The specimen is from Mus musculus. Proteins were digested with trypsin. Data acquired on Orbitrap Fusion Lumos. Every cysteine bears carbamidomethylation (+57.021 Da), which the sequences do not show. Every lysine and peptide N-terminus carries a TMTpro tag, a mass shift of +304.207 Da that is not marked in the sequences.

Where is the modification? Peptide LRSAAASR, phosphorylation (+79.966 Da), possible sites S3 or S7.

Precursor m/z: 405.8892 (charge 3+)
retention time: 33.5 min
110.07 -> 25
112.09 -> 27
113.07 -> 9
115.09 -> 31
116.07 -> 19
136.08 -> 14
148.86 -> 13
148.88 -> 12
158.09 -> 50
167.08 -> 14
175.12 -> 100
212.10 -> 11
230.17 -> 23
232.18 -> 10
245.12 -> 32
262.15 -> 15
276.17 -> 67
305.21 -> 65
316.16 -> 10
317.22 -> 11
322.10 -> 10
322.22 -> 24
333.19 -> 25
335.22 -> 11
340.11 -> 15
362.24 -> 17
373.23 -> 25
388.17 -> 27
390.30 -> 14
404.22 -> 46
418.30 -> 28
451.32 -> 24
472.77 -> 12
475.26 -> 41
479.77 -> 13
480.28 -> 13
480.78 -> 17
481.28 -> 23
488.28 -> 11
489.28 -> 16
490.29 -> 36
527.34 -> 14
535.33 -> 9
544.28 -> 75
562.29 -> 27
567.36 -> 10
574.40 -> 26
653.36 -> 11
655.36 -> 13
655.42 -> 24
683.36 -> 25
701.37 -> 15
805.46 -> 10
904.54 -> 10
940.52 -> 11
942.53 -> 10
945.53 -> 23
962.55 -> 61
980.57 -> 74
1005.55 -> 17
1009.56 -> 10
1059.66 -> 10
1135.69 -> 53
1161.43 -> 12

The modification lies on S3, hence LRS[Phospho]AAASR. A fit to y3 at 333.19, y4 at 404.22 and y5 at 475.26 is obtained with S3 and not with S7.

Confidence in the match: 0.99
Peaks accounted for: imm(R-NH3) 112.09; y1-NH3 158.09; y1 175.12; y2-NH3 245.12; y2 262.15; whole tag 305.21; y3-NH3 316.16; b3-H3PO4^2+ 322.22; y3 333.19; prec-H3PO4^3+ 373.23; a1 390.30; y4 404.22; b1 418.30; y5 475.26; y6-H3PO4 544.28; b2 574.40